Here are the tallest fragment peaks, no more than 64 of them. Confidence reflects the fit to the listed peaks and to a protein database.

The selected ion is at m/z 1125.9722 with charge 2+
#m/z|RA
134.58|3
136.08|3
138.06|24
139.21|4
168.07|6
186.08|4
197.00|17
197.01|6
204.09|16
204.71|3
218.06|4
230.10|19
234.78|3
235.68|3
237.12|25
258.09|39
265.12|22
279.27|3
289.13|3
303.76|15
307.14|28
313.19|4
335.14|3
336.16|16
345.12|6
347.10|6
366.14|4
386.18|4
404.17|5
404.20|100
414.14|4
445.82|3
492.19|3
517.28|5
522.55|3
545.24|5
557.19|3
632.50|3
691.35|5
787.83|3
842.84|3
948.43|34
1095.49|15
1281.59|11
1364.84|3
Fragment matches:
* 307.14 = y2
* 404.20 = y3
* 517.28 = y4
* 691.35 = y6
* 948.43 = y8
* 1095.49 = y9
* 1281.59 = y11
* 265.12 = b2
* 336.16 = b3
* 289.13 = y2-18
* 386.18 = y3-18
* 237.12 = a2
* 218.06 = int(GC[Carbamidomethyl])
* 230.10 = int(PC[Carbamidomethyl]-28)
* 258.09 = int(PC[Carbamidomethyl])
* 345.12 = int(PC[Carbamidomethyl]S)
* 347.10 = int(C[Carbamidomethyl]GE)
* 492.19 = int(FPC[Carbamidomethyl]S)
* 545.24 = int(PC[Carbamidomethyl]SSI)
* 136.08 = immonium Y
Possible peptides:
* TYAAGC[Carbamidomethyl]GEC[Carbamidomethyl]SVFPC[Carbamidomethyl]SSIPC[Carbamidomethyl]K | 90%
Molecular formula: C93H143N25O32S4 | Calculated monoisotopic mass: 2249.9214 Da | Mass error: +3.8 ppm | Cleavages seen: 9 of 19 | From protein: Metalloproteinase inhibitor 1 (TIMP1, O02722) | Residues: 142-161 | Organism: Equus caballus | Residues whose order the peaks leave open: T1-Y2, A4-C9, S10-V11, P13-C14, C19-K20

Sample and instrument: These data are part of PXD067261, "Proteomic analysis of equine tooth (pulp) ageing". The sample was obtained from Equus caballus. Protein cleavage by trypsin. The instrument used was Q Exactive HF.